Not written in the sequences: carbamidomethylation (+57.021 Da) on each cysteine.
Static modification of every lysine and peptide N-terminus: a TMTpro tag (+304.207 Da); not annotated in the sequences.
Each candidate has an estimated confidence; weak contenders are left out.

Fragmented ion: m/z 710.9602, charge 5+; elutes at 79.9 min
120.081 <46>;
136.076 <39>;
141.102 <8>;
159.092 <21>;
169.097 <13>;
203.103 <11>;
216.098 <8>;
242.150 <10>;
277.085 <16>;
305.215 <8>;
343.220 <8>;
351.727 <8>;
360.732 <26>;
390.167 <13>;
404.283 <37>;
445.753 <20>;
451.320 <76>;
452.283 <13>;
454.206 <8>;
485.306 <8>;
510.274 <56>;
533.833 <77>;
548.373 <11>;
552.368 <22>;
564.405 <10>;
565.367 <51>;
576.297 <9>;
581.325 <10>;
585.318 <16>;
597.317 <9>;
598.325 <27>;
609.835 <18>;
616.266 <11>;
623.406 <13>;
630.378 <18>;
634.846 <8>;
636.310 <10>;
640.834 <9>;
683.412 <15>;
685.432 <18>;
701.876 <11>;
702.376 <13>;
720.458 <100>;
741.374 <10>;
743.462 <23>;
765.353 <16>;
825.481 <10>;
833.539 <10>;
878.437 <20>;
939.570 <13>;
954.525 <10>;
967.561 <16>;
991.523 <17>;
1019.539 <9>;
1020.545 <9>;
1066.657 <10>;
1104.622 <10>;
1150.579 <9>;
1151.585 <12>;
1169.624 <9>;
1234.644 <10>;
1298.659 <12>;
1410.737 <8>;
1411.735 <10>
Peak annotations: {"451.320": "y1", "685.432": "y3", "343.220": "y3++", "585.318": "y7++", "452.283": "b1", "565.367": "b2", "825.481": "b4", "954.525": "b5", "1169.624": "b7", "640.834": "y8-NH3++", "390.167": "internal PYE", "120.081": "imm F", "136.076": "imm Y", "305.215": "cleaved tag"}
Plausible peptides:
1) FLPYESQVYSLDSADSFQSFYSPHK | highly likely
Chemical formula: C153[13C]14H238N32[15N]4O49 | Explained intensity: 27% | Backbone bonds with an ion: 8 of 24 | Organism: Mus musculus | Neutral mass: 3549.765 Da | Order taken from the database: P3-Y4, S6-Q7, V8-Q18, S19-S22, P23-H24

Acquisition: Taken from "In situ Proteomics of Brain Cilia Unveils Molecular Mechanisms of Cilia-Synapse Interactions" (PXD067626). The sample was prepared from Mus musculus. Conditions of this sample: extract: streptavidin-enriched biotinylated proteins; fraction: fraction 8. The digesting enzyme was trypsin. Frag. method: HCD.